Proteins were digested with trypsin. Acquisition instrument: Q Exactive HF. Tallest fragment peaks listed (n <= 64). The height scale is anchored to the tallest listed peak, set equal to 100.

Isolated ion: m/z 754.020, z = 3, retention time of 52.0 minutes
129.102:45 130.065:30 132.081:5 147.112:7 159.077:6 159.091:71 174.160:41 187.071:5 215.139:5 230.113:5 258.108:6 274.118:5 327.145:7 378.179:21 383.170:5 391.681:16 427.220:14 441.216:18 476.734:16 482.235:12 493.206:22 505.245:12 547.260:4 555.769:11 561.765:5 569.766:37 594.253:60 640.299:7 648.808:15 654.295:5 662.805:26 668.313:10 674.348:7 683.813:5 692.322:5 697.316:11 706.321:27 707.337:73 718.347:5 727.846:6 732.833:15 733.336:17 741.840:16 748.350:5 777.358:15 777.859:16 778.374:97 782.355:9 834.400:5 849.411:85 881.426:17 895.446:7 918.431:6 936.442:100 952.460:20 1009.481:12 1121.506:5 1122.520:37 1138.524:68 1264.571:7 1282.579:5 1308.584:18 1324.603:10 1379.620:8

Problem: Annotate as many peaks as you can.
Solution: y1 +K = 147.112, y3 +C(cam)A = 378.179, y4 +D = 493.206, y5 +T = 594.253, y6 +L = 707.337, y7 +A = 778.374, y8 +A = 849.411, y9 +S = 936.442, y10 +W = 1122.520, y10++ = 561.765, y12 +GE = 1308.584, y13 +A = 1379.620, b4 = 482.235, b5 +W = 668.313, b6 +N = 782.355, b6++ = 391.681, b7 +V = 881.426, b7++ = 441.216, b8 +A = 952.460, b8++ = 476.734, b9 +G = 1009.481, b9++ = 505.245, b10 +E = 1138.524, b10++ = 569.766, b11 +W = 1324.603, b11++ = 662.805, b12++ +S = 706.321, b13++ +A = 741.840, b14++ +A = 777.358, y1-H2O = 129.102, y9-H2O = 918.431, b6-NH3++ = 383.170, b10-NH3 = 1121.506, b11-NH3++ = 654.295, b12-H2O++ = 697.316, b13-H2O++ = 732.833, internal SA = 159.077, internal GE = 187.071, internal LT = 215.139, internal SAA = 230.113, internal AGE = 258.108, internal WS = 274.118, W immonium = 159.091, b13-H2O++ iso1 = 733.336, b14++ iso1 = 777.859

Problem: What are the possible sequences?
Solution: KESHWNVAGEWSAALTDC(cam)AK
ID confidence: secure, 99%

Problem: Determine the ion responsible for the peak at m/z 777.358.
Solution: The peak at m/z 777.358 is the ion b14++, which here means the first 14 residues (KESHWNVAGEWSAA), charge 2+.

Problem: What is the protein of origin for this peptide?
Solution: Glucan 1,3-beta-glucosidase (XOG1, P29717), residues 321 to 340.